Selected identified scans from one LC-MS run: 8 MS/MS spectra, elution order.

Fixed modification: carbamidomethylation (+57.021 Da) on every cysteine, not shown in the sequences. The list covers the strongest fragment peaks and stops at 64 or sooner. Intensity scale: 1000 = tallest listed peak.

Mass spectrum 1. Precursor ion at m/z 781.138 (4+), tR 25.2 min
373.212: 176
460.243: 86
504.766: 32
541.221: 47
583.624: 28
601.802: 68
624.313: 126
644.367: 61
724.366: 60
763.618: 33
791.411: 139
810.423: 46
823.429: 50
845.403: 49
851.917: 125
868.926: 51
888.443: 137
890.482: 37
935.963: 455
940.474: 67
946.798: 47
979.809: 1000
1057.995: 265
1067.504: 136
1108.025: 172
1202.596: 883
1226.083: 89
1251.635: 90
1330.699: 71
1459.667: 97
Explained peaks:
mz,ion
373.212,y3+
460.243,y4+
644.367,y6+
1202.596,y12+
601.802,y12++
1330.699,y13+
851.917,y16++
935.963,y18++
624.313,y18+++
1057.995,y20++
979.809,y27+++
1251.635,b11+
791.411,b7-H2O+
890.482,b8-H2O+
1108.025,b20-H2O++
First choice: AITEEKHVVDEPANEEKPSESSAALSPEK, 0.90
Backbone bonds with an ion: 9 of 28
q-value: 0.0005
Measured neutral mass: 3120.523 Da

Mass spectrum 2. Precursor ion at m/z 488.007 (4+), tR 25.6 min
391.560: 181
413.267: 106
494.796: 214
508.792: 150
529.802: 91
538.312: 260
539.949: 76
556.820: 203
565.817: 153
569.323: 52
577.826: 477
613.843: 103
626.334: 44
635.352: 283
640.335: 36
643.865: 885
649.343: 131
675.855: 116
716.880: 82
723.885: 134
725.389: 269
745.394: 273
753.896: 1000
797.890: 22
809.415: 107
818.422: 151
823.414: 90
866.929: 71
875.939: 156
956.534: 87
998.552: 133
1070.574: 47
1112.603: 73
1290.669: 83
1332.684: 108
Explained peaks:
mz,ion
413.267,y7++
494.796,y8++
538.312,y9++
391.560,y10+++
643.865,y11++
725.389,y12++
753.896,y13++
818.422,y14++
875.939,y15++
529.802,y9-NH3++
577.826,y10-H2O++
635.352,y11-NH3++
716.880,y12-NH3++
745.394,y13-NH3++
809.415,y14-H2O++
866.929,y15-H2O++
First choice: VVDEGYNPSYGARPLRR, 0.99
Backbone bonds with an ion: 9 of 16
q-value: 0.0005
Measured neutral mass: 1947.999 Da

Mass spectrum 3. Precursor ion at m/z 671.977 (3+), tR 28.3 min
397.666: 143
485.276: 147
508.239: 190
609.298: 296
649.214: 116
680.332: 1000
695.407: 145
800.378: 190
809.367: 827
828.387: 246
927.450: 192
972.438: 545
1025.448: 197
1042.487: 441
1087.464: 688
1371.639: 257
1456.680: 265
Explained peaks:
mz,ion
508.239,y4+
609.298,y5+
680.332,y6+
809.367,y7+
972.438,y8+
1087.464,y9+
828.387,b7+
927.450,b8+
1042.487,b9+
1025.448,b9-NH3+
485.276,internal QLDK
First choice: NQLDKNDVDYEATMETK, 0.90
Backbone bonds with an ion: 7 of 16
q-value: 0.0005
Measured neutral mass: 2012.909 Da

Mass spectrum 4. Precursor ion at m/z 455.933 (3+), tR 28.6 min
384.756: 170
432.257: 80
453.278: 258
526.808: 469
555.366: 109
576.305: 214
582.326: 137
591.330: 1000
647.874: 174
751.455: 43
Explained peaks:
mz,ion
555.366,y5+
453.278,y8++
526.808,y9++
591.330,y10++
647.874,y11++
751.455,y7-NH3+
582.326,y10-H2O++
First choice: ALEFHGRPLLGR, 0.90
Backbone bonds with an ion: 5 of 11
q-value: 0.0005
Measured neutral mass: 1364.777 Da

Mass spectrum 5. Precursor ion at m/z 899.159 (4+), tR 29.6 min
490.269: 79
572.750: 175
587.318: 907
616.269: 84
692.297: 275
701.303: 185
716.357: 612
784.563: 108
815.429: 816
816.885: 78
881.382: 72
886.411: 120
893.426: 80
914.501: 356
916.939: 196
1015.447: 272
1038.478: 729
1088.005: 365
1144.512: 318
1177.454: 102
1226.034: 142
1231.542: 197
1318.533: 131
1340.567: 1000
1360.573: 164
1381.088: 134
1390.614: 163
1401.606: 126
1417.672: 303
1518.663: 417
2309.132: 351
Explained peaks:
mz,ion
490.269,y4+
587.318,y5+
716.357,y6+
815.429,y7+
914.501,y8+
1417.672,y13+
916.939,y17++
1038.478,y19++
1088.005,y20++
886.411,b7+
1015.447,b8+
1144.512,b9+
572.750,b9++
1231.542,b10+
616.269,b10++
1318.533,b11+
1518.663,b13+
881.382,b15++
1340.567,b24++
1401.606,b12-H2O+
701.303,b12-H2O++
1381.088,b25-H2O++
First choice: WGRVEEEEESSTVNEGDDKSGETEVVEPSEVR, 0.90
Backbone bonds with an ion: 14 of 31
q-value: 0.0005
Measured neutral mass: 3592.607 Da

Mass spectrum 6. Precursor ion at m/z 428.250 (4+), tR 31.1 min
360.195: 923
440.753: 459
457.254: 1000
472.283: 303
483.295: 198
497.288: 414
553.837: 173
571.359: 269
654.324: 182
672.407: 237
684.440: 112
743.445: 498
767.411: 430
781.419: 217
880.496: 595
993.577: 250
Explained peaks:
mz,ion
360.195,y4+
457.254,y5+
781.419,b7+
880.496,b8+
440.753,b8++
993.577,b9+
497.288,b9++
553.837,b10++
First choice: LLDSKSHVLLFPGGAR, 0.90
Backbone bonds with an ion: 6 of 15
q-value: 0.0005
Protein match: Phytyl ester synthase 1, chloroplastic (PES1, Q9ZVN2)
Measured neutral mass: 1708.971 Da

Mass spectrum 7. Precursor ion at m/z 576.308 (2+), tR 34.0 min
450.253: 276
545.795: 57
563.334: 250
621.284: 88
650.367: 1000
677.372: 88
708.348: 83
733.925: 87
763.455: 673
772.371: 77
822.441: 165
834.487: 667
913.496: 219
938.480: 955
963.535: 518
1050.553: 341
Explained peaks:
mz,ion
450.253,y3+
563.334,y4+
650.367,y5+
763.455,y6+
834.487,y7+
963.535,y8+
1050.553,y9+
First choice: TSEALSIFQR, 0.99
Backbone bonds with an ion: 7 of 9
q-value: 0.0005
Measured neutral mass: 1150.601 Da

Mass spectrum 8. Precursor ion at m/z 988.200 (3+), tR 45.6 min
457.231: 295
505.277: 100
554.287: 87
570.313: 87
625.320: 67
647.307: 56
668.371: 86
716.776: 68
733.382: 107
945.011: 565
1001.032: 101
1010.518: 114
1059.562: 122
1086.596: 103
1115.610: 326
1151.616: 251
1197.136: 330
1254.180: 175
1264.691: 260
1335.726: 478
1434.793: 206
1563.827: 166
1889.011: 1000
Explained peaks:
mz,ion
668.371,y5+
1151.616,y9+
1264.691,y10+
1335.726,y11+
1434.793,y12+
1563.827,y13+
1889.011,y16+
945.011,y16++
1115.610,y19++
1197.136,y20++
457.231,b4+
570.313,b5+
733.382,b6+
1001.032,y17-NH3++
554.287,internal PIDEV
625.320,internal PIDEVA
First choice: DIEVLYLVEPIDEVAIQNLQTYKEK, 0.90
Backbone bonds with an ion: 10 of 24
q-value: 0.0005
Measured neutral mass: 2961.578 Da

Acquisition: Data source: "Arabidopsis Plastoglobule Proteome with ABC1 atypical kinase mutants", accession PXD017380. The sample derives from Arabidopsis thaliana. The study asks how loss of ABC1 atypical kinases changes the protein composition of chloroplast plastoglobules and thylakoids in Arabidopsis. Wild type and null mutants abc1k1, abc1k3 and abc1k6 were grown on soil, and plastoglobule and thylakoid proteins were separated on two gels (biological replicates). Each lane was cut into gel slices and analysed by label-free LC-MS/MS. Digestion was done with trypsin. The spectra were recorded on Q Exactive.